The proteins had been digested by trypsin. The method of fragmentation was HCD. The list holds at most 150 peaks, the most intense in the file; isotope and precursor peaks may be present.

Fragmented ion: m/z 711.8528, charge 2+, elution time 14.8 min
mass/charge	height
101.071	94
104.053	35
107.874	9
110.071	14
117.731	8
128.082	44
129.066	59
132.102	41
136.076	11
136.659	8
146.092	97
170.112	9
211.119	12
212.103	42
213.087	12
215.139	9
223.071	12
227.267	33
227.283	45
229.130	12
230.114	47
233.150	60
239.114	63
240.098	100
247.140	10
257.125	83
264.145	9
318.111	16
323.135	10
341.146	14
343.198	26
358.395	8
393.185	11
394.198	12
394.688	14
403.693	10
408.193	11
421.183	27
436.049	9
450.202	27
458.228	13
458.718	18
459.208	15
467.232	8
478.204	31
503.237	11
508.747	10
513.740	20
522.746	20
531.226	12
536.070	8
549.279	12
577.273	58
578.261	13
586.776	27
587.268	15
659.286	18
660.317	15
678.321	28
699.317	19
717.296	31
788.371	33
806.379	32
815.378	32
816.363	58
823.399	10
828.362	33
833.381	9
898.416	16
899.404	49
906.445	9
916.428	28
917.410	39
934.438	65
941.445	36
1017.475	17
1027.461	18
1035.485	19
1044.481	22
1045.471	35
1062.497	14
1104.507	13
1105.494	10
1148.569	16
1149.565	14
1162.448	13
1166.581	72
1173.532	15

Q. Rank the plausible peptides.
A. QQPGHEGVTQQTL - secure, 99%

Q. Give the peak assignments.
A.
132.102  y1+
233.150  y2+
1166.581  y11+
257.125  b2+
934.438  b9+
1062.497  b10+
215.139  y2-H2O+
343.198  y3-H2O+
1148.569  y11-H2O+
239.114  b2-H2O+
240.098  b2-NH3+
393.185  b4-H2O+
531.226  b5-NH3+
659.286  b6-H2O+
717.296  b7-NH3+
815.378  b8-H2O+
816.363  b8-NH3+
408.193  b8-H2O++
916.428  b9-H2O+
917.410  b9-NH3+
458.718  b9-H2O++
459.208  b9-NH3++
1044.481  b10-H2O+
1045.471  b10-NH3+
522.746  b10-H2O++
1173.532  b11-NH3+
586.776  b11-H2O++
587.268  b11-NH3++
101.071  a1+
229.130  a2+
906.445  a9+
212.103  int(TQ-H2O)
230.114  int(TQ)
421.183  int(PGHE)
478.204  int(PGHEG)
577.273  int(PGHEGV)
110.071  H immonium
1149.565  y11-H2O+ 13C

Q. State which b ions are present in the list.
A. b2, b9 and b10.

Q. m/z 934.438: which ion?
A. Peak m/z 934.438 -> b9+: the first 9 residues (QQPGHEGVT), charge 1+.

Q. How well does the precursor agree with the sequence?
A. Calculated m/z: 711.8522; error: +0.8 ppm.

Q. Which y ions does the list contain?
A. y1, y2 and y11.